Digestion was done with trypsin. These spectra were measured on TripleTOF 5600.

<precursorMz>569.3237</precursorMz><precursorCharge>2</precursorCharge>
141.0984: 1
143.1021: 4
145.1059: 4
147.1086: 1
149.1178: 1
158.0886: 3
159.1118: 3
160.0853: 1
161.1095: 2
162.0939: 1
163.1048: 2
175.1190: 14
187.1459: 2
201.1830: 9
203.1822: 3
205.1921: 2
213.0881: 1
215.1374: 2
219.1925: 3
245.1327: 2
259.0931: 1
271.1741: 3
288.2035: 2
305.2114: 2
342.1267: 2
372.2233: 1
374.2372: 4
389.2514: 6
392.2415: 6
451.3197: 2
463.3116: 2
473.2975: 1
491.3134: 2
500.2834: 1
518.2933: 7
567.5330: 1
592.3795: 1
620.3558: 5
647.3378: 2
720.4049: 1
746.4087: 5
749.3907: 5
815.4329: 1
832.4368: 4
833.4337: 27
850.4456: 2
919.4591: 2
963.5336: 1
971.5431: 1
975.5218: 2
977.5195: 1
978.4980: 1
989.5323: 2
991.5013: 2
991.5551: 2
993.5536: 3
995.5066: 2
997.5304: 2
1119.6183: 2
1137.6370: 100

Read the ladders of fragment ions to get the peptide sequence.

With m/z 569.3237 and charge 2+, the precursor has a neutral mass of 1136.633 Da.

Start at 19.018 (water plus a proton) and follow the y series from the C-terminus:
y1 175.1190: +156.1012 = R
y2 288.2035: +113.0845 = L/I
y3 389.2514: +101.0479 = T
y4 518.2933: +129.0419 = E
y5 647.3378: +129.0445 = E
y6 746.4087: +99.0709 = V
Beyond the last y ion, up to the whole peptide (MH+): 391.23 = S with the terminal +304.21

b series, N-terminal residue first, counted from a proton (1.007):
b1 392.2415: +391.2342 = S with the terminal +304.21
b2 491.3134: +99.0719 = V
b3 620.3558: +129.0424 = E
b5 850.4456: +230.0898 = a gap that may be E + T, or M + V (this step gives no order)
b6 963.5336: +113.0880 = L/I
The gap from the last b ion to the whole peptide (MH+, less water) is 156.10, which corresponds to R

Match: [iTRAQ8plex]-SVEETLR, calculated mass 1136.634 Da. Note that the steps do not separate L from I.

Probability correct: 95%
Fragment assignments: 175.1190 -> y1 | 271.1741 -> y2-NH3 | 288.2035 -> y2 | 305.2114 -> whole tag | 372.2233 -> y3-NH3 | 389.2514 -> y3 | 392.2415 -> b1 | 473.2975 -> b2-H2O | 491.3134 -> b2 | 500.2834 -> y4-H2O | 518.2933 -> y4 | 620.3558 -> b3 | 647.3378 -> y5 | 746.4087 -> y6 | 832.4368 -> b5-H2O | 850.4456 -> b5 | 963.5336 -> b6 | 1137.6370 -> p